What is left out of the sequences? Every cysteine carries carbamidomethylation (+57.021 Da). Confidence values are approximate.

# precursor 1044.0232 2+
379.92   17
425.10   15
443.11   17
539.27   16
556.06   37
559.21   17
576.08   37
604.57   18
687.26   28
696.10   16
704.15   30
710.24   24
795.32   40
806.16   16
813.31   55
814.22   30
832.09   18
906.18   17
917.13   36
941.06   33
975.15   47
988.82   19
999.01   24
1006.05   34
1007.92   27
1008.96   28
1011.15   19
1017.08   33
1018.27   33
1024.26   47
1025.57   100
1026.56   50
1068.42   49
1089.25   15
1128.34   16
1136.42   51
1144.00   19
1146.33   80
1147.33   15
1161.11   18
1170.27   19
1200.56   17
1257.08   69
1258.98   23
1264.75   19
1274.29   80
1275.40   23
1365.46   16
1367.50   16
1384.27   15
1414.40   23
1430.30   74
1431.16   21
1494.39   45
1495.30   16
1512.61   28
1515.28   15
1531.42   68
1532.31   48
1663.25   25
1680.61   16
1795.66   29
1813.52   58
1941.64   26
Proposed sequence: AGISNLTGVQGATNVQGEDQK [very strong]
Mods: none | Calculated mass: 2086.0291 Da | Bond coverage: 11 of 20 | Precursor neutral mass: 2086.032 Da
Assignments: 576.08 y5 | 704.15 y6 | 917.13 y8 | 1018.27 y9 | 1089.25 y10 | 1146.33 y11 | 1274.29 y12 | 687.26 y13++ | 1430.30 y14 | 1531.42 y15 | 443.11 b5 | 556.06 b6 | 813.31 b9 | 941.06 b10 | 1170.27 b13 | 1128.34 y11-H2O | 1941.64 y19-NH3 | 425.10 b5-H2O | 696.10 b8-H2O | 795.32 b9-H2O | 1365.46 b15-H2O | 1680.61 b18-NH3 | 1795.66 b19-NH3 | 814.22 b9 M+1 | 1147.33 y11 M+1 | 1275.40 y12 M+1 | 1431.16 y14 M+1 | 1532.31 y15 M+1

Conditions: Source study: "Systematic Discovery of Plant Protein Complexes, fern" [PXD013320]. Source species: Ceratopteris richardii. Recorded for this sample: run type: fraction series; material: frond extract; extract: native extract, size exclusion chromatography. Digestion of the proteins employed trypsin. The measurements were made on Orbitrap Fusion. Low-resolution MS/MS; allow 0.5 m/z on fragment masses.